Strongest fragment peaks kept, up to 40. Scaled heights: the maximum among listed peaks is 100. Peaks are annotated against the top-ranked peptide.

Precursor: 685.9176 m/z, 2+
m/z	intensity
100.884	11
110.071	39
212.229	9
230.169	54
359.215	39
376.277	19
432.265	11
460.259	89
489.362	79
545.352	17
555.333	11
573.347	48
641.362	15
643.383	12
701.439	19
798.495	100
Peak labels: y1 at 376.277, y2 at 489.362, y4 at 701.439, y5 at 798.495, b1 at 359.215, b2 at 460.259, b3 at 573.347, b3-H2O at 555.333, a2 at 432.265, a3 at 545.352, cleaved tag at 230.169
Rank 1: [+229.1629]-ETLPPDLK[+229.1629], probability 0.99
Calculated monoisotopic mass: 1369.8223 Da
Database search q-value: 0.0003
Species: Homo sapiens
Order not fixed by the main ion series: P5-D6

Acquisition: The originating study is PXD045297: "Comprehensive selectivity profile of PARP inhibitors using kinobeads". Source species: Homo sapiens. Recorded for this sample: material: lysate mix of HEK293, K-562, HepG2 cells and placenta; method: kinobeads pull-down, TMT labelled. Digestion was done with trypsin.